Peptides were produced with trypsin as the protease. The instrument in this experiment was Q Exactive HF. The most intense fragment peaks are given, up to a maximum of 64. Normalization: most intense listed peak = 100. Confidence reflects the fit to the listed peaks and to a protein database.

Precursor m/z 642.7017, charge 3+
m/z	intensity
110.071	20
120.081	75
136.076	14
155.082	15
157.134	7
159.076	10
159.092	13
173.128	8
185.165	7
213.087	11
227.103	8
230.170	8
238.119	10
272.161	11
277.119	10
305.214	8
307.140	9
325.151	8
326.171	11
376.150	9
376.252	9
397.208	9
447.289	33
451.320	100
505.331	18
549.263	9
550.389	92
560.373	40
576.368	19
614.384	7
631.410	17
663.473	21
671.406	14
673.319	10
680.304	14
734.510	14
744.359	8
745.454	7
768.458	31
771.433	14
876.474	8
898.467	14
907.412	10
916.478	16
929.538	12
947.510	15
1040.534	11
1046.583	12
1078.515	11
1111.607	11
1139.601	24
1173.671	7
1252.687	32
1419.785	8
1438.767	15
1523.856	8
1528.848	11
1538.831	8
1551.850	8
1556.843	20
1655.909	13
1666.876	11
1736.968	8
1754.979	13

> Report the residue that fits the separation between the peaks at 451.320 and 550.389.
gap=99.069; residue=valine (V); residue mass=99.068

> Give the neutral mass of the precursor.
Take the m/z, subtract 1.00728, multiply what remains by 3, and you get 1925.083 Da.

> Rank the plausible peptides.
  TGLFTPDLAFEAIVK[+304.2071] (secure)

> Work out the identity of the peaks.
ion	m/z
y1	451.320
y2	550.389
Imm-F	120.081
y3	663.473
b9	916.478
y4	734.510
b9-H2O	898.467
b3	272.161
int. PDL	326.171
b2	159.076
int. PDLAFE	673.319
int. PDLA	397.208
intact tag	305.214

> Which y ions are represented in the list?
y1, y2, y3 and y4.

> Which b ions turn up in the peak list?
b2, b3 and b9.